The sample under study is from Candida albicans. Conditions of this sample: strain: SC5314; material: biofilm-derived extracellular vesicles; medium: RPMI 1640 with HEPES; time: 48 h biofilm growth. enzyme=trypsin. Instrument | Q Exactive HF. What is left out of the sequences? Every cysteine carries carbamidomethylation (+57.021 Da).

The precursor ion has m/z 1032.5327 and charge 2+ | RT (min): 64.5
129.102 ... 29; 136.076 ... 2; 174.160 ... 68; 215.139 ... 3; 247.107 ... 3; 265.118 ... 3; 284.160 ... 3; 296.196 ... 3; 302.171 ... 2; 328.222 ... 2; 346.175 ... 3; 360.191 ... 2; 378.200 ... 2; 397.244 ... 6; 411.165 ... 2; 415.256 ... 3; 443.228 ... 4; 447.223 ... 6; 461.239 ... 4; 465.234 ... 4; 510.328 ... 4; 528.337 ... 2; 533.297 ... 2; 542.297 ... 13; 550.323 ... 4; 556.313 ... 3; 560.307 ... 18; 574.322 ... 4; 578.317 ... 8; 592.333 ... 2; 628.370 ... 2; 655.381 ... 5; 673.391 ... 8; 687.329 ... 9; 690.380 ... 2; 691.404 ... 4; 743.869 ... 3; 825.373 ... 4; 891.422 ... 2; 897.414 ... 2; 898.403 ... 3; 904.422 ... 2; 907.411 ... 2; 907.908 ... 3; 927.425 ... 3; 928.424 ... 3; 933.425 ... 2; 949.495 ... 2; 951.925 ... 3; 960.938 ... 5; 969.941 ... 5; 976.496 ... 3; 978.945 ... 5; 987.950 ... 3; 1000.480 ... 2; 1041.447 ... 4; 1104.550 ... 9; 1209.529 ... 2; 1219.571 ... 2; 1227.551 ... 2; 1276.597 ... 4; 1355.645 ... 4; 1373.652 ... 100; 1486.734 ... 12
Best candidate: YTVTLIPGDGAGQEITDSVK [probable]
PTMs: none
Share of listed intensity explained: 57%
Bonds covered: 8 of 19
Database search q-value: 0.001
From protein: Isocitrate dehydrogenase [NAD] subunit 1, mitochondrial (IDH1, A0A1D8PEM5)
Position in protein: 33-52
Protein's organism: Candida albicans
Precursor neutral mass: 2063.051 Da
Residues whose order the peaks leave open: Y1-T2, V3-T4, G10-A11, G12-K20
Fragment assignments: 129.102 y1-H2O; 136.076 immonium Y; 215.139 int TL; 247.107 b2-H2O; 265.118 b2; 284.160 int TVT-H2O; 302.171 int TVT; 328.222 int TLI; 346.175 b3-H2O; 415.256 int TVTL; 447.223 b4-H2O; 465.234 b4; 550.323 a5; 560.307 b5-H2O; 578.317 b5; 673.391 b6-H2O; 687.329 y14++; 691.404 b6; 743.869 y15++; 976.496 y9; 1104.550 y11; 1219.571 y12; 1276.597 y13; 1355.645 y14-H2O; 1373.652 y14; 1486.734 y15